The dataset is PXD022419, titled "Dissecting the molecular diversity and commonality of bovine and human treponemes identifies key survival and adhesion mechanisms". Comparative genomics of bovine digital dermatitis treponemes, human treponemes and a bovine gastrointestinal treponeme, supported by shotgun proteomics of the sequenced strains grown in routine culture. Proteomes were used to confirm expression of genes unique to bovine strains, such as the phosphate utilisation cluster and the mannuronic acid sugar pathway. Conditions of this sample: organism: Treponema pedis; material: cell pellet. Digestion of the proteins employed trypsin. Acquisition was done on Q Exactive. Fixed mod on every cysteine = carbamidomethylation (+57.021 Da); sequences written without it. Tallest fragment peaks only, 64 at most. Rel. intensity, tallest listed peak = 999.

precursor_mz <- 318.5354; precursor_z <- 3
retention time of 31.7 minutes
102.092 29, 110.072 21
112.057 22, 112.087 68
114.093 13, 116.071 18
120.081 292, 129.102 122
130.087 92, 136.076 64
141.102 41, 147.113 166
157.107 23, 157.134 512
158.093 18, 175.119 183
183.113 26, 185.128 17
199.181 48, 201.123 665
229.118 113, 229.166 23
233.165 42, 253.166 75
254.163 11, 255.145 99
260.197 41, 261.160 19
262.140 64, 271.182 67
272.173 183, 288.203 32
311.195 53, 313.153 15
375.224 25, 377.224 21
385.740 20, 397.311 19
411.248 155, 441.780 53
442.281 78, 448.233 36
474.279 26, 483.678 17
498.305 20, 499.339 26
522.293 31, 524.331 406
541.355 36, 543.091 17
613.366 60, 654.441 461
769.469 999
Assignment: AIDIIRPR [high]
PTMs: none
Chemical formula: C42H76N14O11
Precursor mass error: +2.7 ppm
Intensity explained: 71%
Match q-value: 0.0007
From protein: NifU family protein (TPE_1102, S5ZZD1)
Observed mass: 952.584 Da
Fragment annotation: 112.087 is Imm-R-NH3, 157.107 is y1-H2O, 157.134 is a2, 158.093 is y1-NH3, 175.119 is y1, 185.128 is b2, 201.123 is internal-ID-CO, 229.118 is internal-ID, 254.163 is y2-H2O, 255.145 is y2-NH3, 271.182 is y4++, 272.173 is y2, 411.248 is y3-NH3, 441.780 is y7++, 498.305 is internal-DIIR, 524.331 is y4-NH3, 541.355 is y4, 654.441 is y5, 769.469 is y6